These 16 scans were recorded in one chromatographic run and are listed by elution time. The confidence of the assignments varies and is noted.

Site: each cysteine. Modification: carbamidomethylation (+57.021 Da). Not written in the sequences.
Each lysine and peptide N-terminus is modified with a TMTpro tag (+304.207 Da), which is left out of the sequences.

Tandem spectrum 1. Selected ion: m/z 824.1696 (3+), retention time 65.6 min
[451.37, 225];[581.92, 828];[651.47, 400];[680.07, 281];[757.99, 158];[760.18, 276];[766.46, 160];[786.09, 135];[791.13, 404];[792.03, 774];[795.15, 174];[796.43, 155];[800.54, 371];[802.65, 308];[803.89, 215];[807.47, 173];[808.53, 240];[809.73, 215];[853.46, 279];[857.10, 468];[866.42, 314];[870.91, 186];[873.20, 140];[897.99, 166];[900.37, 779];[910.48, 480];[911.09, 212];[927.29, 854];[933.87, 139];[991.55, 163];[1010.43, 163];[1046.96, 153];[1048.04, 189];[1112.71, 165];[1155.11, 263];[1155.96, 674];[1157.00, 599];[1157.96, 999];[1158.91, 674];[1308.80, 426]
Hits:
  ALQLKPVCVSDSLK (99%)
Assigned peaks:
* 451.37 = y1
* 581.92 = b5++
* 651.47 = y3
* 680.07 = b7++
* 760.18 = b8++
* 766.46 = y4
* 800.54 = b9-H2O++
* 853.46 = y5
* 870.91 = y10++
* 910.48 = b11++
* 927.29 = y11++
* 991.55 = y12++
* 1010.43 = b13++
* 1048.04 = y13++
* 1112.71 = y7
* 1308.80 = y9

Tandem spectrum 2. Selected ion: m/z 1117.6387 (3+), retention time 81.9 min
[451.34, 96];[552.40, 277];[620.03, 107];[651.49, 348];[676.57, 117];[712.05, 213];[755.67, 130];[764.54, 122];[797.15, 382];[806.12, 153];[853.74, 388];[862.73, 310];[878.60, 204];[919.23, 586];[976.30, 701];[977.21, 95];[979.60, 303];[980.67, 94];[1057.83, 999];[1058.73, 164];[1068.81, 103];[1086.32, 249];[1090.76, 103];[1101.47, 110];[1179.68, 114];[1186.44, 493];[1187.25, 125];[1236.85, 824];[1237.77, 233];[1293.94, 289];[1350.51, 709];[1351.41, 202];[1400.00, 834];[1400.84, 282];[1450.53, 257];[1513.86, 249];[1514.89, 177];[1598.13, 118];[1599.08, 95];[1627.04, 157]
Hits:
  KNQMQIASTLLNYGAETNIVTK at M+1 (99%)
Assigned peaks:
* 451.34 = y1
* 552.40 = y2
* 620.03 = b5++
* 651.49 = y3
* 676.57 = b6++
* 712.05 = b7++
* 755.67 = b8++
* 764.54 = y4
* 806.12 = b9++
* 862.73 = b10++
* 878.60 = y5
* 919.23 = b11++
* 976.30 = b12++
* 979.60 = y6
* 980.67 = y6 13C
* 1057.83 = b13++
* 1086.32 = b14++
* 1090.76 = y7-H2O
* 1179.68 = y8
* 1186.44 = b16++ or y19++
* 1236.85 = b17++ or y9
* 1293.94 = b18++
* 1350.51 = b19++
* 1400.00 = b20++
* 1450.53 = b21++
* 1513.86 = y11
* 1514.89 = y11 13C
* 1627.04 = y12

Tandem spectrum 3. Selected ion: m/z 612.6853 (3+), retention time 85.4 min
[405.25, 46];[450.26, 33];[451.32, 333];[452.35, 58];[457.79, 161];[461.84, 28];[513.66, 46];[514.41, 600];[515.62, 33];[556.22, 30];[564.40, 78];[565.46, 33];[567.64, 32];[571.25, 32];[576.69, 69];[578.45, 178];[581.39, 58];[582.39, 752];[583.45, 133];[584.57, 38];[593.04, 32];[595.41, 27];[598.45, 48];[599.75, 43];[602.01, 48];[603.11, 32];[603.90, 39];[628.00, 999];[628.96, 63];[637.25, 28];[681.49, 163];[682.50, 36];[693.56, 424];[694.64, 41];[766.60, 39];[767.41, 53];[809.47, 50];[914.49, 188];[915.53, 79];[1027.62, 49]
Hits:
  AMPYFIQVMK (99%)
Assigned peaks:
* 405.25 = y4++
* 451.32 = y1
* 452.35 = y1 13C
* 457.79 = b5++
* 461.84 = y5++
* 514.41 = b6++
* 564.40 = y2-H2O
* 565.46 = y2-H2O 13C
* 578.45 = b7++
* 582.39 = y2
* 583.45 = y2 13C
* 628.00 = b8++
* 681.49 = y3
* 682.50 = y3 13C
* 693.56 = b9++
* 767.41 = b4
* 809.47 = y4
* 914.49 = b5
* 915.53 = b5 13C
* 1027.62 = b6

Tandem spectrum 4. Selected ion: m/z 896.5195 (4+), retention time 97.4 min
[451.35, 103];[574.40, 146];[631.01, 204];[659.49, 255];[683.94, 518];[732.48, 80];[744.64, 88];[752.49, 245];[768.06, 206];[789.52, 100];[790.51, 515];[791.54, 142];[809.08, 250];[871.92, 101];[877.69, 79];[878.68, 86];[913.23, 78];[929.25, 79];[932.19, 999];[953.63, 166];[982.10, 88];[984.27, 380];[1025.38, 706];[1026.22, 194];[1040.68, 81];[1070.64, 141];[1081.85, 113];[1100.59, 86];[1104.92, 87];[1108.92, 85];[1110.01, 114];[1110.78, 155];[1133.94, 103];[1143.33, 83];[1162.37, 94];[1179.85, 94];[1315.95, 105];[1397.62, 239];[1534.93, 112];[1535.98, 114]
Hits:
  AAALQAGMEIGWLKPVIGSQYPLEK (90%)
Assigned peaks:
* 451.35 = y1
* 574.40 = b9++
* 631.01 = b10++
* 659.49 = b11++
* 752.49 = b12++
* 768.06 = y11++
* 790.51 = y4
* 791.54 = y4 13C
* 809.08 = b13++
* 953.63 = y5
* 984.27 = y12++
* 1025.38 = b14++
* 1040.68 = y13++
* 1133.94 = y14++
* 1162.37 = y15++
* 1179.85 = b17++
* 1315.95 = b20++
* 1397.62 = b21++
* 1534.93 = y11
* 1535.98 = y11 13C

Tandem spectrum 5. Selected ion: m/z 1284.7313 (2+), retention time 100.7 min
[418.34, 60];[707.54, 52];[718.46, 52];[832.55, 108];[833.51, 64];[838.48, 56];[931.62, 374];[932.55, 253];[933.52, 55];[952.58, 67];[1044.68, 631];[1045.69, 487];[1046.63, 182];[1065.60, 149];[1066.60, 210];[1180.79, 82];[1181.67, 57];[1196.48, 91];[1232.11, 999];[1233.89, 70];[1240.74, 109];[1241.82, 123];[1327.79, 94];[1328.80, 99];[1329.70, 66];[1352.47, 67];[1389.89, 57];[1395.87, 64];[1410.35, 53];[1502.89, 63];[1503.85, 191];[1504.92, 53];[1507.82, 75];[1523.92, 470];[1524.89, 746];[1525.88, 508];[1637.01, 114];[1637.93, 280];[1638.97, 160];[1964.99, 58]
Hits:
  ISVNNVLPVFDNLMQQK at M+1 (95%)
Assigned peaks:
* 418.34 = b1
* 707.54 = y3
* 718.46 = b4
* 832.55 = b5
* 833.51 = b5 13C
* 838.48 = y4
* 931.62 = b6
* 932.55 = b6 13C
* 1044.68 = b7
* 1045.69 = b7 13C
* 1065.60 = y6
* 1066.60 = y16-H2O++
* 1180.79 = y7
* 1181.67 = y7 13C
* 1240.74 = b9
* 1327.79 = y8
* 1502.89 = b11
* 1523.92 = y10
* 1637.01 = y11

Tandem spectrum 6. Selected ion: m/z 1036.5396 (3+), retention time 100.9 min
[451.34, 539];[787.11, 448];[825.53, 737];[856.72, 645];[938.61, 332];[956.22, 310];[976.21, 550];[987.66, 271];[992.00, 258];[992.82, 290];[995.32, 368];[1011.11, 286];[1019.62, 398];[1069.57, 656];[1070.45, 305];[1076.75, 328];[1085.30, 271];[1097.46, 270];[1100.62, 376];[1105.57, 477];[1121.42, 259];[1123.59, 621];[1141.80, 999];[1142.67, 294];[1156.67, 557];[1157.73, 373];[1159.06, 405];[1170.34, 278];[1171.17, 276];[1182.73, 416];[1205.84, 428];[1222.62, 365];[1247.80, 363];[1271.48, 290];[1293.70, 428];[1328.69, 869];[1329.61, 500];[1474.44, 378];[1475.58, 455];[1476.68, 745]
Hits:
  YEQACILYNLGALHSMLGAMDK at M+1 (99%)
Assigned peaks:
* 451.34 = y1
* 825.53 = y5
* 938.61 = y6
* 976.21 = b14++
* 1019.62 = y16++ or b15++
* 1069.57 = y7 or b6
* 1085.30 = b16++
* 1141.80 = b17++
* 1156.67 = y8
* 1157.73 = y8 13C
* 1170.34 = b18++
* 1182.73 = b7
* 1205.84 = b19++
* 1271.48 = b20++
* 1293.70 = y9
* 1328.69 = b21++

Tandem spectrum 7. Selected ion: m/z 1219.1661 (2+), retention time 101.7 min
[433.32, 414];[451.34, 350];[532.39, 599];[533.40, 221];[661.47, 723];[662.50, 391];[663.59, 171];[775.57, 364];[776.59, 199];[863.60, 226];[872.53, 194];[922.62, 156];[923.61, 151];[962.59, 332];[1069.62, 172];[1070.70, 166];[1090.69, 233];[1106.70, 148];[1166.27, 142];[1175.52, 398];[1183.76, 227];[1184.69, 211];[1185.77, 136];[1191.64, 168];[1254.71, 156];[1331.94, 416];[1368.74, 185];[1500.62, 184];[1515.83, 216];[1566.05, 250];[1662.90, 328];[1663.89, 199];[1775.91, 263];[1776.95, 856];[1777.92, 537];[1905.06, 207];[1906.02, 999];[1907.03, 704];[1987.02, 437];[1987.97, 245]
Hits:
  QVPNESFFN(+0.98)FFNPLK (85%)
Assigned peaks:
* 433.32 = b1
* 451.34 = y1
* 532.39 = b2
* 533.40 = b2 13C
* 661.47 = y3
* 662.50 = y3 13C
* 775.57 = y4
* 776.59 = y4 13C
* 872.53 = b5
* 922.62 = y5
* 1069.62 = y6
* 1106.70 = b7
* 1184.69 = y7
* 1185.77 = y7 13C
* 1331.94 = y8
* 1368.74 = b9
* 1515.83 = b10
* 1566.05 = y10
* 1662.90 = b11
* 1663.89 = b11 13C
* 1776.95 = b12
* 1777.92 = b12 13C
* 1906.02 = y13
* 1907.03 = y13 13C
* 1987.02 = b14
* 1987.97 = b14 13C

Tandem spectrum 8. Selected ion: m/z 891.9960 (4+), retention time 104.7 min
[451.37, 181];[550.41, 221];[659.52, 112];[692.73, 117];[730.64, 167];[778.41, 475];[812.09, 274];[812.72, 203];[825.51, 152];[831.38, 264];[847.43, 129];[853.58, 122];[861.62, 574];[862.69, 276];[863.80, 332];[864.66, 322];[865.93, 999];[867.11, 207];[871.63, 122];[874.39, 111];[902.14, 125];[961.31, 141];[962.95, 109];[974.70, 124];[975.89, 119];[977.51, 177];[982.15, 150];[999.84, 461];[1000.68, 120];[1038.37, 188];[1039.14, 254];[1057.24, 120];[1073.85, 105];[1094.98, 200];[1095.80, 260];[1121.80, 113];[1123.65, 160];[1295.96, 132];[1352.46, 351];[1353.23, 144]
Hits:
  ALGNICYDSHSLQAQLINMGVIPTLVK at M+1 (90%)
Assigned peaks:
* 451.37 = y1
* 550.41 = y2
* 861.62 = y5
* 862.69 = y5 13C
* 865.93 = y13++
* 974.70 = y6
* 982.15 = b15++
* 1073.85 = y7
* 1094.98 = b17++
* 1295.96 = b21++
* 1352.46 = b22++

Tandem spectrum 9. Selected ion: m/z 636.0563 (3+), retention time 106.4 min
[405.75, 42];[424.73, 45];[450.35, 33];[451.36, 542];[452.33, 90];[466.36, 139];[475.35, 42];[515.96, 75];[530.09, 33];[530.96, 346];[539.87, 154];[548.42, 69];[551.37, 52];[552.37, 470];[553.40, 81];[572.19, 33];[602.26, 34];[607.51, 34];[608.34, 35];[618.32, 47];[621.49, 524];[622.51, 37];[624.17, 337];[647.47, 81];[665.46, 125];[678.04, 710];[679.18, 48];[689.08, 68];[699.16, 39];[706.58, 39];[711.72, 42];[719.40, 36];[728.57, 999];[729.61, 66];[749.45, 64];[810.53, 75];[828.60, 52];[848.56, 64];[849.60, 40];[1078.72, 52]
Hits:
  ALLFVTEYLTK (99%)
Assigned peaks:
* 451.36 = y1
* 452.33 = y1 13C
* 466.36 = b6-H2O++
* 475.35 = b6++
* 530.96 = b7-H2O++
* 539.87 = b7++
* 552.37 = y2
* 553.40 = y2 13C
* 621.49 = b8++
* 647.47 = y3-H2O
* 665.46 = y3
* 678.04 = b9++
* 719.40 = b10-H2O++
* 728.57 = b10++
* 749.45 = b4
* 810.53 = y4-H2O
* 828.60 = y4
* 848.56 = b5
* 849.60 = b5 13C
* 1078.72 = b7

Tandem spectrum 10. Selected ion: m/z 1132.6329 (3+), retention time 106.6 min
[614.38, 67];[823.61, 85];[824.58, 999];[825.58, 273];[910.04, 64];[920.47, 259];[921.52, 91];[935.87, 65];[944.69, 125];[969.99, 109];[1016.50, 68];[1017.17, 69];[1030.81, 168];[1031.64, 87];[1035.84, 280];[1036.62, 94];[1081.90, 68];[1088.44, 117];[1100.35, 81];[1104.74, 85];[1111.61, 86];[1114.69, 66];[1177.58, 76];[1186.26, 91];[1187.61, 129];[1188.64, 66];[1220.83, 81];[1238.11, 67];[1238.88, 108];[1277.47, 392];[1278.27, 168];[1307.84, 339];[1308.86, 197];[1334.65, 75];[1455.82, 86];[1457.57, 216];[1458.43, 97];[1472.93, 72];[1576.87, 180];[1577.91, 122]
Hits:
  DWVTNPGLFNQPLTSLPVSSIPIYK at M+1 (70%)
  DWVTNPGLFN(+0.98)QPLTSLPVSSIPIYK (10%)
Deamidation and a 13C precursor both add about 1 Da.
Assigned peaks (first sequence):
* 614.38 = y2
* 824.58 = y4
* 825.58 = y4 13C
* 910.04 = y14++
* 920.47 = b5
* 921.52 = b5 13C
* 944.69 = b14++
* 1035.84 = b16-H2O++
* 1104.74 = y17++
* 1111.61 = y7
* 1186.26 = b19++
* 1187.61 = b8
* 1188.64 = b8 13C
* 1220.83 = b20-H2O++
* 1238.11 = y20++
* 1277.47 = b21-H2O++
* 1307.84 = y9
* 1308.86 = y9 13C
* 1472.93 = b24++
* 1576.87 = b11
* 1577.91 = b11 13C

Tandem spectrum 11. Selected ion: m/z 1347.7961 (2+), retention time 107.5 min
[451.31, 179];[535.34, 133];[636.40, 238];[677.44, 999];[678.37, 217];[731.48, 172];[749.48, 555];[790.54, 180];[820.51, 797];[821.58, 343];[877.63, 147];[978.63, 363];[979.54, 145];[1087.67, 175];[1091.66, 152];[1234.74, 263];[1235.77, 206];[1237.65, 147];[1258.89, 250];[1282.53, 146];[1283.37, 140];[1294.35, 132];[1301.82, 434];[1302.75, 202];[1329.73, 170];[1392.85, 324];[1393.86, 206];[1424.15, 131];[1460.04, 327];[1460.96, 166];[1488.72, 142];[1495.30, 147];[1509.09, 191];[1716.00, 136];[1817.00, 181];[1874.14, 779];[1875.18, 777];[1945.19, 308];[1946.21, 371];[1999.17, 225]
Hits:
  VMTIAPGLFGTPLLTSLPEK at M+1 (99%)
Assigned peaks:
* 451.31 = y1
* 535.34 = b2
* 636.40 = b3
* 677.44 = y3
* 678.37 = y3 13C
* 731.48 = b4-H2O
* 749.48 = b4
* 790.54 = y4
* 820.51 = b5
* 821.58 = b5 13C
* 877.63 = y5
* 978.63 = y6
* 979.54 = y6 13C
* 1087.67 = b8
* 1091.66 = y7
* 1234.74 = b9
* 1235.77 = b9 13C
* 1301.82 = y9
* 1302.75 = y9 13C
* 1392.85 = b11
* 1393.86 = b11 13C
* 1460.04 = y11
* 1460.96 = y11 13C
* 1716.00 = b14
* 1817.00 = b15
* 1874.14 = y15
* 1875.18 = y15 13C
* 1945.19 = y16
* 1946.21 = y16 13C
* 1999.17 = b17-H2O

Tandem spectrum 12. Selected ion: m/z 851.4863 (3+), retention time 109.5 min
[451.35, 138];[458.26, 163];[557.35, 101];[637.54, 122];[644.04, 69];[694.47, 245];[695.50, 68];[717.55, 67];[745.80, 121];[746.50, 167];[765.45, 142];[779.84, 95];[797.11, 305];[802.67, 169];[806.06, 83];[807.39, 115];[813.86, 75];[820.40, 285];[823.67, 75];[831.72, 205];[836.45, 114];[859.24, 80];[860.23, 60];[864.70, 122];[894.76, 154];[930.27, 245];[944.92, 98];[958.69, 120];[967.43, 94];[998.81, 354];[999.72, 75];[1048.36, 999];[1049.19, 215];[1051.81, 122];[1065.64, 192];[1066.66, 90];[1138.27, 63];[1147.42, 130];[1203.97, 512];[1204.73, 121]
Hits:
  QVDVPTLTGAFGILAAHVPTLQ (90%)
Assigned peaks:
* 458.26 = y4
* 557.35 = y5
* 644.04 = b10++
* 694.47 = y6
* 695.50 = y6 13C
* 717.55 = b11++
* 745.80 = b12++
* 746.50 = b4
* 765.45 = y7
* 802.67 = b13++
* 836.45 = y8
* 859.24 = b14++
* 894.76 = b15++
* 930.27 = b16++
* 998.81 = b17++
* 1048.36 = b18++
* 1051.81 = y21-H2O++
* 1138.27 = b20-H2O++
* 1147.42 = b20++
* 1203.97 = b21++

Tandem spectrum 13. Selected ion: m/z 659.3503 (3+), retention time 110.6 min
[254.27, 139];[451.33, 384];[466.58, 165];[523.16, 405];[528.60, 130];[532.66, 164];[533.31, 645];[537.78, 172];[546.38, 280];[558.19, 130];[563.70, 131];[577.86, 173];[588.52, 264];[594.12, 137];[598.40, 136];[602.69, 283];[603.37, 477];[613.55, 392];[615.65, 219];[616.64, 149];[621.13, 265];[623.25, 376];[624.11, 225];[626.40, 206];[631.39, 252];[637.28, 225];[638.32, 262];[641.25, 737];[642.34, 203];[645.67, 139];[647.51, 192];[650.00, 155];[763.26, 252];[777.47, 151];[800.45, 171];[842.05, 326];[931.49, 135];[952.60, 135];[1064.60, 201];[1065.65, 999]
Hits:
  IQLLCLMEM(+15.99)TFTR (20%)
  IQLLCLM(+15.99)EMTFTR (15%)
Localization is not certain.
Assigned peaks (first sequence):
* 466.58 = y7++
* 523.16 = y8++ or b6++
* 546.38 = b2
* 602.69 = y9++
* 631.39 = a3
* 777.47 = b10++
* 800.45 = y6
* 842.05 = b11-H2O++
* 931.49 = y7

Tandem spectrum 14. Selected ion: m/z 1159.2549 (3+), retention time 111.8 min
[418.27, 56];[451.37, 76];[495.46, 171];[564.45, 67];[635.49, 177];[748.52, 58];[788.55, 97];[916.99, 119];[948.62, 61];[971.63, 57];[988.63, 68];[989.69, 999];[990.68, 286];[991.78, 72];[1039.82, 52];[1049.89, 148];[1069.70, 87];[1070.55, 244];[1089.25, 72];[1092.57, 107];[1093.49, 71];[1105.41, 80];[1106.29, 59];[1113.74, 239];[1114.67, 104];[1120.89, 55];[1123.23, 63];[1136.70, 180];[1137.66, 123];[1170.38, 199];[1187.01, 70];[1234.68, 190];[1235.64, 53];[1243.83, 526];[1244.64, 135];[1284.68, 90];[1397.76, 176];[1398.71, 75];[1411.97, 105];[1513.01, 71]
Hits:
  IEQLCSGAAYCQFM(+15.99)DMLFPGSIALK at M+1 (60%)
  IEQLCSGAAYCQFMDM(+15.99)LFPGSIALK at M+1 (40%)
Localization is not certain.
Assigned peaks (first sequence):
* 451.37 = y1
* 495.46 = y7++
* 564.45 = y2
* 635.49 = y3
* 788.55 = b4
* 916.99 = b13++
* 948.62 = b5
* 971.63 = y7-H2O
* 989.69 = y7
* 1039.82 = y15++
* 1092.57 = b7
* 1093.49 = b7 13C
* 1113.74 = b16++
* 1136.70 = y8
* 1137.66 = y8 13C
* 1170.38 = b17++
* 1234.68 = b9
* 1235.64 = b9 13C
* 1243.83 = b18++
* 1397.76 = b10
* 1398.71 = b10 13C
* 1411.97 = b22-H2O++
* 1513.01 = b24++

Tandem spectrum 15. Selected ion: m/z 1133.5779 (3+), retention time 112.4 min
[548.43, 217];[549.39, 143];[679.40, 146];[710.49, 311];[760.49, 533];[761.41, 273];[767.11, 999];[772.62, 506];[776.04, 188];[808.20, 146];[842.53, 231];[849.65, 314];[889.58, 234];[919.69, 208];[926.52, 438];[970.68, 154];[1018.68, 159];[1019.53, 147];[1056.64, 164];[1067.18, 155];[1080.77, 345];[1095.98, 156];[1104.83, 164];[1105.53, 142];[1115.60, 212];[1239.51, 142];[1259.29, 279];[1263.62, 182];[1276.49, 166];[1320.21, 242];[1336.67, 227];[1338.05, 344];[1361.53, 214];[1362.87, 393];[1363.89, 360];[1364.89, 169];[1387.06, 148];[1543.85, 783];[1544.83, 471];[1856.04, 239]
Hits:
  SVLFAVASALVNCTNSYDYEEPDPK at M+1 (85%)
Assigned peaks:
* 548.43 = y2
* 760.49 = y4
* 761.41 = y4 13C
* 889.58 = y5
* 926.52 = b15++
* 1018.68 = y14++ or y6
* 1115.60 = y16-H2O++
* 1239.51 = y19++
* 1362.87 = b11
* 1363.89 = b11 13C

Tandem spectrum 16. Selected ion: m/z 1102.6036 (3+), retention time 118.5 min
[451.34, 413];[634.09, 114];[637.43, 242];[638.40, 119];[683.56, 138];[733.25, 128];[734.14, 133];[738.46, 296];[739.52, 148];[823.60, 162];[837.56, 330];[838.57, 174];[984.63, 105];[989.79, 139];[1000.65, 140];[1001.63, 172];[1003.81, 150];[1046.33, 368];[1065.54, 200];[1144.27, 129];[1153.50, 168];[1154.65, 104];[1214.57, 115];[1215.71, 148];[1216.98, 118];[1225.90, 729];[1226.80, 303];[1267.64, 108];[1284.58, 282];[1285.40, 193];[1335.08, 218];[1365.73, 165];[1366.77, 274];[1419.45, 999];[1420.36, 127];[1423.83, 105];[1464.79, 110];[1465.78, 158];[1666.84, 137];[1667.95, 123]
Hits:
  YSPDCIIIVVSN(+0.98)PVDILTYVTWK at M+1 (90%)
Assigned peaks:
* 451.34 = y1
* 634.09 = b8++
* 637.43 = y2
* 638.40 = y2 13C
* 683.56 = b9++
* 738.46 = y3
* 739.52 = y3 13C
* 837.56 = y4
* 838.57 = y4 13C
* 989.79 = b15++
* 1000.65 = y5
* 1046.33 = b16++
* 1144.27 = b18-H2O++
* 1153.50 = b7 or b18++
* 1225.90 = b19-H2O++
* 1284.58 = b20++
* 1335.08 = b21++
* 1365.73 = b9
* 1366.77 = y21-H2O++
* 1419.45 = y22++
* 1464.79 = b10
* 1666.84 = b12
* 1667.95 = b12 13C

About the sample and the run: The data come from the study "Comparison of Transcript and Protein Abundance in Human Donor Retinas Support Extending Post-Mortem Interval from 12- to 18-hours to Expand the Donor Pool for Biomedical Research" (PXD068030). The specimen is from Homo sapiens. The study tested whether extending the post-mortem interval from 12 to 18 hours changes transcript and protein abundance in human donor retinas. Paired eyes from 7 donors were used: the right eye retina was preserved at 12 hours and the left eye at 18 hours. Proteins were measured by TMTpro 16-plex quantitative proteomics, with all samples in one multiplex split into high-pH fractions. The sample: material: retina (macular punch inferior to fovea); mixed in multiplex: post-mortem interval 12 h and 18 h, 7 donors; fraction: high pH fraction 40% acetonitrile. Digested with trypsin. MS instrument: Orbitrap Eclipse | fragmentation: CID. Fragment m/z values are accurate only to about 0.5.